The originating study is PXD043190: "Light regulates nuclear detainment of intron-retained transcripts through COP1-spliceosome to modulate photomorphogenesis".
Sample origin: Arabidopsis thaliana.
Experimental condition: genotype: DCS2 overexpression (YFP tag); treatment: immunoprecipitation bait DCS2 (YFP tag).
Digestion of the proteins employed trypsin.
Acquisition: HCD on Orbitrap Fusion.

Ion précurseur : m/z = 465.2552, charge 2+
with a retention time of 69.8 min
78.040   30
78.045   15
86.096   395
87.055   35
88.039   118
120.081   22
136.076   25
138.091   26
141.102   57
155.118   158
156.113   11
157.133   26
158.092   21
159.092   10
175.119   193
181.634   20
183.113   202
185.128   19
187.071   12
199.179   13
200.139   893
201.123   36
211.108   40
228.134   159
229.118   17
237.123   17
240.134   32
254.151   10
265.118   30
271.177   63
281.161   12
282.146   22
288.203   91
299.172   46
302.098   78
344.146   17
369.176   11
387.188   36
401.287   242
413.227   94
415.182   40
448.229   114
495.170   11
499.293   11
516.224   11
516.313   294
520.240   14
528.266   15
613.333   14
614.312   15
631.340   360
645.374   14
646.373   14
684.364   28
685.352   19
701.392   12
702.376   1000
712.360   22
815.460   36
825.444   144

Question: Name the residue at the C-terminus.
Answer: Arginine (R)

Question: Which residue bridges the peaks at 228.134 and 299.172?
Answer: Delta = 71.038; match: alanine (A) (residue mass 71.037).

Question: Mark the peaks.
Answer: y1+ at 175.119, y2+ at 288.203, y3+ at 401.287, y4+ at 516.313, y5+ at 631.340, y6+ at 702.376, y7+ at 815.460, b2+ at 228.134, b3+ at 299.172, y1-NH3+ at 158.092, y4-NH3+ at 499.293, y5-H2O+ at 613.333, y5-NH3+ at 614.312, y6-H2O+ at 684.364, y6-NH3+ at 685.352, b2-NH3+ at 211.108, b3-H2O+ at 281.161, b3-NH3+ at 282.146, a1+ at 87.055, a2+ at 200.139, a3+ at 271.177, internal LA-CO at 157.133, internal LA at 185.128, internal AD at 187.071, internal DI-CO at 201.123, internal DI at 229.118, internal ADD at 302.098, internal DDI at 344.146, internal LADD at 415.182, L/I immonium at 86.096, D immonium at 88.039

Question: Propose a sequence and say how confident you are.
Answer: NLADDILR
Match confidence: 0.99
Alternative assignments: none

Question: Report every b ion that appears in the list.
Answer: b2 and b3.

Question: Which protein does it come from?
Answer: Cell division protein FtsZ homolog 2-1, chloroplastic (FTSZ2-1, O82533), residues 293 to 300 (other genes whose proteins hold it: 5).

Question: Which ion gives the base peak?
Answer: That peak, m/z 702.376, is y6+: the last 6 residues (ADDILR), charge 1+.